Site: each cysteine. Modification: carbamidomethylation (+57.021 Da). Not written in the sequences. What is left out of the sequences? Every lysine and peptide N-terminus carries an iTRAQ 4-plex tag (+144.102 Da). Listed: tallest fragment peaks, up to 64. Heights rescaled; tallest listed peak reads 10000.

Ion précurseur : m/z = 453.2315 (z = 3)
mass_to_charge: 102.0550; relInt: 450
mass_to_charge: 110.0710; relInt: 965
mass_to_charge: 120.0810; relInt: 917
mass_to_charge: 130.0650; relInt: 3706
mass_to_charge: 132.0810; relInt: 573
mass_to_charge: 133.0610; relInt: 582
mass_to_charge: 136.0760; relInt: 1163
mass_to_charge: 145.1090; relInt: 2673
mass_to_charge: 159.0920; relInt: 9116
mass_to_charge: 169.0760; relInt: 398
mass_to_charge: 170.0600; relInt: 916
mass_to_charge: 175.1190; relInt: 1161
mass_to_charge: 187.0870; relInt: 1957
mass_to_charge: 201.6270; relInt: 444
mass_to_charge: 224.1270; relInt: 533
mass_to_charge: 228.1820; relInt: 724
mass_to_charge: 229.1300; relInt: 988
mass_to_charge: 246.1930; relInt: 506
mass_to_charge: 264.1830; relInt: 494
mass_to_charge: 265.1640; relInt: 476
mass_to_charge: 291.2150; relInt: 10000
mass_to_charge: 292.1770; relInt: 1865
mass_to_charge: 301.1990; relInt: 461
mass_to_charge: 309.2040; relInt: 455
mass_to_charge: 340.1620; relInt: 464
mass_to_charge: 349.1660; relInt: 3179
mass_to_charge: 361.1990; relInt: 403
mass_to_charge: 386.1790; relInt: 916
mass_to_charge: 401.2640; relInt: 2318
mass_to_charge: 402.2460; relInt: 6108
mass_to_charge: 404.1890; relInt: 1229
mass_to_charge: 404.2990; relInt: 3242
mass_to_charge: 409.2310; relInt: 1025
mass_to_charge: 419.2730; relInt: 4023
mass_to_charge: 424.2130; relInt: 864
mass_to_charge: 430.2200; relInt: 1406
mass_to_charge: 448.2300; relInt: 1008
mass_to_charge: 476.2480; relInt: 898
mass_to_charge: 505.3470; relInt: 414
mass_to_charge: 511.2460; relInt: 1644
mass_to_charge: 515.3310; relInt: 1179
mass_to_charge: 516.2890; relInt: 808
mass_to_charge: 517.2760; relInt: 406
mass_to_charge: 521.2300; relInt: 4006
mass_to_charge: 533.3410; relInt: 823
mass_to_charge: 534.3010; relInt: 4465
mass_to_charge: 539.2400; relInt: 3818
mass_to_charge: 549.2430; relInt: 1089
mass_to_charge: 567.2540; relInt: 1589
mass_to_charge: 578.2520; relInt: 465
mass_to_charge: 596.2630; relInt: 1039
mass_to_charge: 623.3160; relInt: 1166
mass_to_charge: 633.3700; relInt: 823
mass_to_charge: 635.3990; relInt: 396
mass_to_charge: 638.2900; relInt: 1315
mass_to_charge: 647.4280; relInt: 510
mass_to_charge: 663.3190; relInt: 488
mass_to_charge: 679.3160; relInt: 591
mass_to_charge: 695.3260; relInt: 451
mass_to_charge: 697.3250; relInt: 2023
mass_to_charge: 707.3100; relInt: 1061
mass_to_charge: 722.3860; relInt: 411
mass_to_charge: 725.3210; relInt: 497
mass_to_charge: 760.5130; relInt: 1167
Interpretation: FCSWVDQK, probability 99%
Mods: only the fixed ones
Chemical formula: C56[13C]6H92N14[15N]2O16S
Calculated monoisotopic mass: 1356.6740 Da
Precursor error: -1.0 ppm
Precursor neutral mass: 1356.673 Da
Order not fixed by the main ion series: C2-S3
Peak assignments:
mass_to_charge: 102.0550; relInt: 450; ann: unknown
mass_to_charge: 110.0710; relInt: 965; ann: unknown
mass_to_charge: 120.0810; relInt: 917; ann: imm F
mass_to_charge: 130.0650; relInt: 3706; ann: unknown
mass_to_charge: 132.0810; relInt: 573; ann: unknown
mass_to_charge: 133.0610; relInt: 582; ann: unknown
mass_to_charge: 136.0760; relInt: 1163; ann: unknown
mass_to_charge: 145.1090; relInt: 2673; ann: intact tag
mass_to_charge: 159.0920; relInt: 9116; ann: imm W
mass_to_charge: 169.0760; relInt: 398; ann: unknown
mass_to_charge: 170.0600; relInt: 916; ann: unknown
mass_to_charge: 175.1190; relInt: 1161; ann: unknown
mass_to_charge: 187.0870; relInt: 1957; ann: unknown
mass_to_charge: 201.6270; relInt: 444; ann: y2-NH3^2+
mass_to_charge: 224.1270; relInt: 533; ann: unknown
mass_to_charge: 228.1820; relInt: 724; ann: unknown
mass_to_charge: 229.1300; relInt: 988; ann: unknown
mass_to_charge: 246.1930; relInt: 506; ann: unknown
mass_to_charge: 264.1830; relInt: 494; ann: a1
mass_to_charge: 265.1640; relInt: 476; ann: unknown
mass_to_charge: 291.2150; relInt: 10000; ann: y1
mass_to_charge: 292.1770; relInt: 1865; ann: b1
mass_to_charge: 301.1990; relInt: 461; ann: unknown
mass_to_charge: 309.2040; relInt: 455; ann: unknown
mass_to_charge: 340.1620; relInt: 464; ann: unknown
mass_to_charge: 349.1660; relInt: 3179; ann: unknown
mass_to_charge: 361.1990; relInt: 403; ann: unknown
mass_to_charge: 386.1790; relInt: 916; ann: unknown
mass_to_charge: 401.2640; relInt: 2318; ann: y2-H2O
mass_to_charge: 402.2460; relInt: 6108; ann: y2-NH3
mass_to_charge: 404.1890; relInt: 1229; ann: unknown
mass_to_charge: 404.2990; relInt: 3242; ann: unknown
mass_to_charge: 409.2310; relInt: 1025; ann: unknown
mass_to_charge: 419.2730; relInt: 4023; ann: y2
mass_to_charge: 424.2130; relInt: 864; ann: a2
mass_to_charge: 430.2200; relInt: 1406; ann: unknown
mass_to_charge: 448.2300; relInt: 1008; ann: unknown
mass_to_charge: 476.2480; relInt: 898; ann: unknown
mass_to_charge: 505.3470; relInt: 414; ann: unknown
mass_to_charge: 511.2460; relInt: 1644; ann: a3
mass_to_charge: 515.3310; relInt: 1179; ann: unknown
mass_to_charge: 516.2890; relInt: 808; ann: y3-H2O
mass_to_charge: 517.2760; relInt: 406; ann: y3-NH3
mass_to_charge: 521.2300; relInt: 4006; ann: b3-H2O
mass_to_charge: 533.3410; relInt: 823; ann: unknown
mass_to_charge: 534.3010; relInt: 4465; ann: y3
mass_to_charge: 539.2400; relInt: 3818; ann: b3
mass_to_charge: 549.2430; relInt: 1089; ann: unknown
mass_to_charge: 567.2540; relInt: 1589; ann: unknown
mass_to_charge: 578.2520; relInt: 465; ann: unknown
mass_to_charge: 596.2630; relInt: 1039; ann: unknown
mass_to_charge: 623.3160; relInt: 1166; ann: unknown
mass_to_charge: 633.3700; relInt: 823; ann: y4
mass_to_charge: 635.3990; relInt: 396; ann: unknown
mass_to_charge: 638.2900; relInt: 1315; ann: unknown
mass_to_charge: 647.4280; relInt: 510; ann: unknown
mass_to_charge: 663.3190; relInt: 488; ann: unknown
mass_to_charge: 679.3160; relInt: 591; ann: unknown
mass_to_charge: 695.3260; relInt: 451; ann: unknown
mass_to_charge: 697.3250; relInt: 2023; ann: a4
mass_to_charge: 707.3100; relInt: 1061; ann: b4-H2O
mass_to_charge: 722.3860; relInt: 411; ann: unknown
mass_to_charge: 725.3210; relInt: 497; ann: b4
mass_to_charge: 760.5130; relInt: 1167; ann: unknown

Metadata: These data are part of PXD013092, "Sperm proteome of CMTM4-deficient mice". The specimen is from Mus musculus. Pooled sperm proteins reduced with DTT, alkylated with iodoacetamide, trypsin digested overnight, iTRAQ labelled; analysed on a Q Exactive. Recorded for this sample: material: sperm; itraq mix: Cmtm4 knockout and wild type. Proteolysis: trypsin. MS/MS acquired on Q Exactive.